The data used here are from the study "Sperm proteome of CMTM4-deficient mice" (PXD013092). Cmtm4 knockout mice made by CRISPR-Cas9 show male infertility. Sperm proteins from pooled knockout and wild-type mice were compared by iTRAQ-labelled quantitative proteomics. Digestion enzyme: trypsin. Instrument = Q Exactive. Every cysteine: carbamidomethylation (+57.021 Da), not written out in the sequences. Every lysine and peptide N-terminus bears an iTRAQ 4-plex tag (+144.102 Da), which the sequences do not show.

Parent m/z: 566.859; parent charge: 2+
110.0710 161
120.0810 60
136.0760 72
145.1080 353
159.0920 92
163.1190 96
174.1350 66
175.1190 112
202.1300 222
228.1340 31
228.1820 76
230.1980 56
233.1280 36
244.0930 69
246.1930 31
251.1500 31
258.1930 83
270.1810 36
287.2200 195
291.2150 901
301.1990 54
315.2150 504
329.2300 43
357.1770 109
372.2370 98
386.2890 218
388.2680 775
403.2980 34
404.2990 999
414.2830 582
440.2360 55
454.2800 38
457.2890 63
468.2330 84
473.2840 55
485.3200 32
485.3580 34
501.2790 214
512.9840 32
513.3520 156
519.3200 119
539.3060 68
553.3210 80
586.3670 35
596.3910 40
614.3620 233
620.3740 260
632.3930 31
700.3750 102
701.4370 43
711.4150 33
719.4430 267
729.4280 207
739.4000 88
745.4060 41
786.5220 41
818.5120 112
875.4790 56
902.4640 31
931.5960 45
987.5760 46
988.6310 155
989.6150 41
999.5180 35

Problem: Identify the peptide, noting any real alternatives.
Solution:
1. GLVVTDIK	confident

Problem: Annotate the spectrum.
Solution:
145.11 → intact tag
174.14 → a1
202.13 → b1
287.22 → a2
291.22 → y1
315.22 → b2
386.29 → a3
404.30 → y2
414.28 → b3
485.36 → a4
513.35 → b4
596.39 → b5-H2O
620.37 → y4
701.44 → y5-H2O
711.42 → b6-H2O
719.44 → y5
729.43 → b6
818.51 → y6
931.60 → y7

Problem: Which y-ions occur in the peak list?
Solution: y1, y2, y4, y5, y6 and y7.

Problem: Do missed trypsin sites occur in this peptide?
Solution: It has none.